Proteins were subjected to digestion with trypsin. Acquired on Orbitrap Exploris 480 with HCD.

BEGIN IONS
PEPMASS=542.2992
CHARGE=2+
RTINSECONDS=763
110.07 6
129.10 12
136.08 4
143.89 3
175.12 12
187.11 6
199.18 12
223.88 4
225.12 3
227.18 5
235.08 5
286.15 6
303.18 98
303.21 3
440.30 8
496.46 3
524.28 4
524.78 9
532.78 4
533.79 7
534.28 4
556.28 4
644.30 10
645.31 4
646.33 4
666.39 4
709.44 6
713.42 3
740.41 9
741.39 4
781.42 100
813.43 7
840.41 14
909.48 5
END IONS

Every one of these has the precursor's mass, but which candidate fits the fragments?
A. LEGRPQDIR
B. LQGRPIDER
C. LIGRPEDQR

LIGRPEDQR, option C. For the b and y ions, the match counts are 2 for A, 2 for B and 8 for C.

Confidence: near certain
Fragment ions:
- 175.12: y(1)
- 303.18: y(2)
- 644.30: y(5)
- 227.18: b(2)
- 440.30: b(4)
- 666.39: b(6)
- 781.42: b(7)
- 909.48: b(8)
- 286.15: y(2)-NH3
- 840.41: y(7)-NH3
- 199.18: a(2)
- 533.79: precursor-NH3++